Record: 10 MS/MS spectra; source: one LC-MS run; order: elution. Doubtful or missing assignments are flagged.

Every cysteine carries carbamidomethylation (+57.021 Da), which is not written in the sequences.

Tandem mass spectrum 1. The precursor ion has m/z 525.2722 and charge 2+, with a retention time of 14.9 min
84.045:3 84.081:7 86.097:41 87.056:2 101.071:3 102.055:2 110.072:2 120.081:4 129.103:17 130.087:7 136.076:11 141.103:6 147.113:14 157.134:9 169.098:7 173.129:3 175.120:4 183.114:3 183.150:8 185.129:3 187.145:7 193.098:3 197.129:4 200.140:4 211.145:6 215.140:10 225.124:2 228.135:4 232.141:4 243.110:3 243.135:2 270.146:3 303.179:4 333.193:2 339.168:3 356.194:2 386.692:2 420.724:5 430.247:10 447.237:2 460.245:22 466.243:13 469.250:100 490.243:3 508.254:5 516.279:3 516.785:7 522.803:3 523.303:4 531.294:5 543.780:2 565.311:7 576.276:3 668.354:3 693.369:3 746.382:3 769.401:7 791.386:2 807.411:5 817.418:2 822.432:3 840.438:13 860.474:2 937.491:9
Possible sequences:
  ELNQVYAGR [confident, 98%]
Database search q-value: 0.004
Assignments: [(175.120, "y1+"), (232.141, "y2+"), (303.179, "y3+"), (466.243, "y4+"), (565.311, "y5+"), (693.369, "y6+"), (807.411, "y7+"), (243.135, "b2+"), (225.124, "b2-H2O+"), (339.168, "b3-H2O+"), (102.055, "a1+"), (215.140, "a2+"), (356.194, "internal LNQ"), (84.045, "imm E-H2O"), (86.097, "imm L/I"), (87.056, "imm N"), (101.071, "imm Q"), (136.076, "imm Y")]
Probably mixed in: IPATHTPWK (2+), giving y1+ 147.113, b2+ 211.145, y2+ 333.193, y3+ 430.247, y4+ 531.294, y5+ 668.354, y6+ 769.401, y7+ 840.438, y8+ 937.491

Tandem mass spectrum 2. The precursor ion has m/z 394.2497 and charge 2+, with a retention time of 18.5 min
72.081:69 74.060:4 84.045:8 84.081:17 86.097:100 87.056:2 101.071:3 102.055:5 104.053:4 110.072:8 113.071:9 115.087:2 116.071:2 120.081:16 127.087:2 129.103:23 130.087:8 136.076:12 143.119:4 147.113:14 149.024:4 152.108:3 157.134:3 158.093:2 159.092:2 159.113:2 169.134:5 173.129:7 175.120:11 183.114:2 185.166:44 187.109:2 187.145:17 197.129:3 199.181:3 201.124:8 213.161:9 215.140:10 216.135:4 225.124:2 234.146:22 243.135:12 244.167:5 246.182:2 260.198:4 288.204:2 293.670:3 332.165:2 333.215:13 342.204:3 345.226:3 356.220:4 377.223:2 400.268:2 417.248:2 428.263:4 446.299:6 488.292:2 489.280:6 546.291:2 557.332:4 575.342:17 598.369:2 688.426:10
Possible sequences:
  VLEIVSK [possible, 45%]
  VLELVSK [possible, 45%]
Leucine and isoleucine cannot be told apart here.
Assignments for the first candidate: [(147.113, "y1+"), (234.146, "y2+"), (333.215, "y3+"), (446.299, "y4+"), (575.342, "y5+"), (688.426, "y6+"), (213.161, "b2+"), (342.204, "b3+"), (129.103, "y1-H2O+"), (130.087, "y1-NH3+"), (216.135, "y2-H2O+"), (215.140, "y4-NH3++"), (557.332, "y5-H2O+"), (185.166, "a2+"), (159.113, "internal VS-CO"), (187.109, "internal VS"), (225.124, "internal LE-H2O"), (243.135, "internal LE"), (356.220, "internal LEI"), (72.081, "imm V"), (84.045, "imm E-H2O"), (84.081, "imm K-NH3"), (86.097, "imm L/I"), (102.055, "imm E")]

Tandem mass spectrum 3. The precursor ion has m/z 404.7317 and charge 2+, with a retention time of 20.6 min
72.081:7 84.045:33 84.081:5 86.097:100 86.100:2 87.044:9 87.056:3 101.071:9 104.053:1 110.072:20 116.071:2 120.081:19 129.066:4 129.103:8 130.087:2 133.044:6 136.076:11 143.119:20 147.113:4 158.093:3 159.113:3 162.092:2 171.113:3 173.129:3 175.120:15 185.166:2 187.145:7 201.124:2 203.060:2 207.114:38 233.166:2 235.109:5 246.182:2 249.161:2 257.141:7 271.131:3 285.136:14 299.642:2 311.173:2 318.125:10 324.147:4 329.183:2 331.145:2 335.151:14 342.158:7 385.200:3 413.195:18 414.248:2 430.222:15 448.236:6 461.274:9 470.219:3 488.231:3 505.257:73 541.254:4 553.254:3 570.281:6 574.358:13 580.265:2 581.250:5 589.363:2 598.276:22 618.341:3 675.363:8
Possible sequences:
  SFLGGTVK [unlikely, 35%]
  none of these [likely, 65%]
Assignments: [(147.113, "y1+"), (246.182, "y2+"), (461.274, "y5+"), (574.358, "y6+"), (235.109, "b2+"), (129.103, "y1-H2O+"), (130.087, "y1-NH3+"), (207.114, "a2+"), (329.183, "internal LGGT"), (72.081, "imm V"), (84.081, "imm K-NH3"), (86.097, "imm L/I"), (120.081, "imm F")]

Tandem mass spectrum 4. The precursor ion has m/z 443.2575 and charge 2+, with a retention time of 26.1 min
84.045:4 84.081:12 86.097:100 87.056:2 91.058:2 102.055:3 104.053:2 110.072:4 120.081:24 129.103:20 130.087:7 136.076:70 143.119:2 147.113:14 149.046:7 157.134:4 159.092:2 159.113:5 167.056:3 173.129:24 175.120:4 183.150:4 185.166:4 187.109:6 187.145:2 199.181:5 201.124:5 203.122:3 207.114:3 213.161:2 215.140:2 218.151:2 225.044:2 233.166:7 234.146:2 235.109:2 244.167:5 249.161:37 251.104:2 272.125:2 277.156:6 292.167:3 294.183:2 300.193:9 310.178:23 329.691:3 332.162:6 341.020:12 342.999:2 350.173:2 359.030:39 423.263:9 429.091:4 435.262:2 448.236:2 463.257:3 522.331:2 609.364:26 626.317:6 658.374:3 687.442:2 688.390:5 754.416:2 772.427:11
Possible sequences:
  LYSVIYK [probable, 90%]
Assignments: [(147.113, "y1+"), (310.178, "y2+"), (423.263, "y3+"), (522.331, "y4+"), (609.364, "y5+"), (772.427, "y6+"), (277.156, "b2+"), (463.257, "b4+"), (129.103, "y1-H2O+"), (130.087, "y1-NH3+"), (292.167, "y2-H2O+"), (754.416, "y6-H2O+"), (249.161, "a2+"), (435.262, "a4+"), (159.113, "internal SV-CO"), (185.166, "internal VI-CO"), (187.109, "internal SV"), (213.161, "internal VI"), (251.104, "internal YS"), (300.193, "internal SVI"), (332.162, "internal YSV-H2O"), (350.173, "internal YSV"), (84.081, "imm K-NH3"), (86.097, "imm L/I"), (136.076, "imm Y")]

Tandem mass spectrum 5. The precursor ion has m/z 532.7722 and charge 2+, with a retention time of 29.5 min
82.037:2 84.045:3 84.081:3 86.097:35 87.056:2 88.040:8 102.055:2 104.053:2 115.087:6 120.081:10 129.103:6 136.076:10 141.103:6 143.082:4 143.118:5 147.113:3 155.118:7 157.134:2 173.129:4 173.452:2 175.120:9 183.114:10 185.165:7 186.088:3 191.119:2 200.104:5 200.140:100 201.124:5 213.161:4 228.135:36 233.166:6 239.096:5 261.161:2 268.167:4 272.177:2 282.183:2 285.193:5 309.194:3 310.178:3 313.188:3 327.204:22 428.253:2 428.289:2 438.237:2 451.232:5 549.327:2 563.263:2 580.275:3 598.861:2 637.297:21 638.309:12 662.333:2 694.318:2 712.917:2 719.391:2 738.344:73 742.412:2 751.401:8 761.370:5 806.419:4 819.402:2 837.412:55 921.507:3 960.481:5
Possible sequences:
  NLVTGEFER [probable, 95%]
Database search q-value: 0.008
Assignments: [(175.120, "y1+"), (451.232, "y3+"), (580.275, "y4+"), (637.297, "y5+"), (738.344, "y6+"), (837.412, "y7+"), (228.135, "b2+"), (327.204, "b3+"), (428.253, "b4+"), (819.402, "y7-H2O+"), (309.194, "b3-H2O+"), (310.178, "b3-NH3+"), (87.056, "a1+"), (200.140, "a2+"), (173.129, "internal VT-CO"), (183.114, "internal VT-H2O"), (185.165, "internal LV-CO"), (201.124, "internal VT"), (213.161, "internal LV"), (84.045, "imm E-H2O"), (86.097, "imm L/I"), (102.055, "imm E"), (120.081, "imm F")]
Probably mixed in: AAGLIAEYAGK (2+), giving b2+ 143.082, y1+ 147.113, b3+ 200.104, b4+ 313.188, y4+ 438.237, y7+ 751.401, y9+ 921.507

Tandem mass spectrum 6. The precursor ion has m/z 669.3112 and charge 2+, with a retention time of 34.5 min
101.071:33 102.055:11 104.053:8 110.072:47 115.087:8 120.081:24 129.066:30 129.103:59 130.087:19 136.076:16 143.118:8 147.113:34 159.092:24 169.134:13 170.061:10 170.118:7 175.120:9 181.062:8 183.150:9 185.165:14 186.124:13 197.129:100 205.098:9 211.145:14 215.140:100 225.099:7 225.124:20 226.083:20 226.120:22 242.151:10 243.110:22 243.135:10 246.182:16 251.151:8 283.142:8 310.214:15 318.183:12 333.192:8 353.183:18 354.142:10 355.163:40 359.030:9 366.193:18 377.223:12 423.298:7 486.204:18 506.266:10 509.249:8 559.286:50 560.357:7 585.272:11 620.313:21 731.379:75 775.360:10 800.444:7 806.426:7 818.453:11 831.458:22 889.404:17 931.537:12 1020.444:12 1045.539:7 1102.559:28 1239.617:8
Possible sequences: no peptide assigned
Part of the spectrum fits: EIQNQTNGKPLVLHGGSGIPQEMVK (4+), giving y1+ 147.113, b2+ 243.135, y2+ 246.182, y3+ 377.223, y4+ 506.266, y6+ 731.379, y10+ 1045.539, y11+ 1102.559, y12+ 1239.617

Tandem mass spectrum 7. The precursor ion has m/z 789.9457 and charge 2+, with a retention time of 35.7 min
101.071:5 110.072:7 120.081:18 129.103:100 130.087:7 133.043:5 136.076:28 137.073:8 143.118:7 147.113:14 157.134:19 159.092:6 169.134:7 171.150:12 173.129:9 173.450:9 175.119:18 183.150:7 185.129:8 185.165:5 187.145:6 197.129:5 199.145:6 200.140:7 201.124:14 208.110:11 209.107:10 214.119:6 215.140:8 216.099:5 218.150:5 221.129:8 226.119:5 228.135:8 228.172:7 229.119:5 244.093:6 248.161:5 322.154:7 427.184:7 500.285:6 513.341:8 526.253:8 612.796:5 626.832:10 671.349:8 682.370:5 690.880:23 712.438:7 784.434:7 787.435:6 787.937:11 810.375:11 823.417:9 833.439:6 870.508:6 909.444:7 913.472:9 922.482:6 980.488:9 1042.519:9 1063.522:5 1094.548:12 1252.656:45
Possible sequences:
  VVKPLEELGNPVER [confident, 99%]
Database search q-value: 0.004
Assignments: [(175.119, "y1+"), (500.285, "y4+"), (671.349, "y6+"), (784.434, "y7+"), (913.472, "y8+"), (1042.519, "y9+"), (1252.656, "y11+"), (626.832, "y11++"), (690.880, "y12++"), (199.145, "b2+"), (682.370, "y12-NH3++"), (171.150, "a2+")]

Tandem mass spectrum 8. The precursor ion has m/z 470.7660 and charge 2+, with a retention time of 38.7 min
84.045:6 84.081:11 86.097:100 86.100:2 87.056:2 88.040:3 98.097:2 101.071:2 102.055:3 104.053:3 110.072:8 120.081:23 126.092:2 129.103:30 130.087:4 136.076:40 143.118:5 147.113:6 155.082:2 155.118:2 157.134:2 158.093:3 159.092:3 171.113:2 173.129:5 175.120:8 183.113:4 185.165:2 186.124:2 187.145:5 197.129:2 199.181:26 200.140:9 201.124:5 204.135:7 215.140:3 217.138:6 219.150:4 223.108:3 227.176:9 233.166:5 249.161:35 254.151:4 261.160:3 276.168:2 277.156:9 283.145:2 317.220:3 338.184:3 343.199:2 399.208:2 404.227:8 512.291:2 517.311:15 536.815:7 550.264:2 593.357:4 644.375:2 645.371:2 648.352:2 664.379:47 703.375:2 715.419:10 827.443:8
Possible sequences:
  LYFLQTR [probable, 90%]
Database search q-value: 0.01
Assignments: [(175.120, "y1+"), (276.168, "y2+"), (404.227, "y3+"), (517.311, "y4+"), (664.379, "y5+"), (827.443, "y6+"), (277.156, "b2+"), (158.093, "y1-NH3+"), (249.161, "a2+"), (233.166, "internal FL-CO"), (261.160, "internal FL"), (343.199, "internal LQT"), (84.045, "imm Q-NH3"), (86.097, "imm L/I"), (101.071, "imm Q"), (120.081, "imm F"), (136.076, "imm Y")]

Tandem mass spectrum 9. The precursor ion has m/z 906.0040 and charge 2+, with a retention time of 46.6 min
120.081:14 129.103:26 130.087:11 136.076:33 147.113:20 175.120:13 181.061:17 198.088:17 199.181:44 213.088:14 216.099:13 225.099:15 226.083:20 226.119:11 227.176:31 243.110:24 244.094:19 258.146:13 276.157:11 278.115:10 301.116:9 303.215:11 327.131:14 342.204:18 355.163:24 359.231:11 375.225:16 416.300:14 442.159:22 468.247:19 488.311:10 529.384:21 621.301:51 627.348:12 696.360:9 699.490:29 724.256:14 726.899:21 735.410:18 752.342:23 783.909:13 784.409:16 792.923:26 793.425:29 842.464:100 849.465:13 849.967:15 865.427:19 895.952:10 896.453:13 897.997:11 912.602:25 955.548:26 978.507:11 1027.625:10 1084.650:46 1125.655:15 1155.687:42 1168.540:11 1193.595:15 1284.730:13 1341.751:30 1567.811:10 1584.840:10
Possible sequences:
  QGDNLKQIINILADQK [unlikely, 35%]
  KILDQGEAGDNVGLLLR [unlikely, 15%]
  none of these [possible, 50%]
The evidence is split between these peptides.
Assignments for the first candidate: [(147.113, "y1+"), (1027.625, "y9+"), (1155.687, "y10+"), (301.116, "b3+"), (784.409, "b7+"), (129.103, "y1-H2O+"), (130.087, "y1-NH3+"), (258.146, "y2-NH3+")]

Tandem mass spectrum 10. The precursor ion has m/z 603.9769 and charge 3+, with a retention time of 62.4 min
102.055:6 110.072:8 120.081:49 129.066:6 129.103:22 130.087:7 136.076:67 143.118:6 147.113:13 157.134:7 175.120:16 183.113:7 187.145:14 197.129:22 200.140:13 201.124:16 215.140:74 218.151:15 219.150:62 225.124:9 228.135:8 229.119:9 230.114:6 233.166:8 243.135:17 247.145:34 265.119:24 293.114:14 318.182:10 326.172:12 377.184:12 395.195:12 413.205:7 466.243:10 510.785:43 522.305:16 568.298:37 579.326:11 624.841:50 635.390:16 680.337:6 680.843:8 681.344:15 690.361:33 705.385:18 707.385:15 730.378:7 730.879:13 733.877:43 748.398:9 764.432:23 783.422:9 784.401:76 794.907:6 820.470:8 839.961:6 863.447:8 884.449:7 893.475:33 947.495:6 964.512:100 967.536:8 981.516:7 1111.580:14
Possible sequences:
  EITSMIDGFGTDIVRR [probable, 90%]
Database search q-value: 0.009
Assignments: [(175.120, "y1+"), (510.785, "y9++"), (568.298, "y10++"), (624.841, "y11++"), (690.361, "y12++"), (733.877, "y13++"), (784.401, "y14++"), (243.135, "b2+"), (225.124, "b2-H2O+"), (326.172, "b3-H2O+"), (413.205, "b4-H2O+"), (102.055, "a1+"), (215.140, "a2+"), (120.081, "imm F")]

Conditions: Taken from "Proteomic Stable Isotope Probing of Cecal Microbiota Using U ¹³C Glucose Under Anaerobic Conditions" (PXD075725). Sample details: organism: mouse cecal microbiota; treatment: 100% U-13C glucose labelling; medium: deoxygenated M9 medium with 0.3 g/L sodium thioglycolate; setting: anaerobic incubation. Digested with trypsin. Data were collected with HCD fragmentation on Orbitrap Fusion Lumos.